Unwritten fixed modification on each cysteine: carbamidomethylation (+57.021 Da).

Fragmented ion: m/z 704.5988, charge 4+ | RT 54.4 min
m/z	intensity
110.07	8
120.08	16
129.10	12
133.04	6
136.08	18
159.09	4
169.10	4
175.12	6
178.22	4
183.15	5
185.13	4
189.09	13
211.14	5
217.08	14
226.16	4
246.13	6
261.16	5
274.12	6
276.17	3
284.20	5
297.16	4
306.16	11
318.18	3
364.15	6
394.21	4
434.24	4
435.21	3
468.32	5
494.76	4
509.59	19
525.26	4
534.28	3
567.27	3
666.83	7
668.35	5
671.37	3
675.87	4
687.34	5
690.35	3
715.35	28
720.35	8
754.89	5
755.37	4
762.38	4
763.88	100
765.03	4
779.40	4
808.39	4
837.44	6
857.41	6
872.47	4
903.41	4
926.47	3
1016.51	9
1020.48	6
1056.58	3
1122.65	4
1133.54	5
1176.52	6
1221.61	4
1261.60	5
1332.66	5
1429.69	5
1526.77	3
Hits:
1. SEFFKTYICLPPAQLYHWVEMR - confident
Formula: C133H191N31O33S2; Precursor mass error: -0.0 ppm; Backbone bonds with an ion: 17 of 21; Observed mass: 2814.366 Da; Residues whose order the peaks leave open: S1-E2, F4-Y7
Peak assignments: y12(2+) = 763.88, y11(2+) = 715.35, y12(3+) = 509.59, imm(Y) = 136.08, imm(F) = 120.08, b2 = 217.08, a2 = 189.09, y2 = 306.16, b8 = 1016.51, y5 = 720.35, imm(H) = 110.07, y10(2+) = 666.83, imm(C(cam)) = 133.04, b3 = 364.15, b9 = 1176.52, y7 = 1020.48, y1 = 175.12, internal IC-CO = 246.13, y6 = 857.41, internal IC = 274.12, internal LP-CO = 183.15, internal LP = 211.14, y10 = 1332.66, y8 = 1133.54, y9 = 1261.60, y11 = 1429.69, internal PA = 169.10, b7 = 903.41, internal PPAQ = 394.21, internal PAQ = 297.16, y12-NH3(2+) = 755.37, imm(W) = 159.09, y4 = 534.28, y12 = 1526.77, internal FK = 276.17, y8(2+) = 567.27, y3 = 435.21

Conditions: Sample conditions: run type: standard. How were the ions fragmented? By HCD. The peptides are synthetic standards.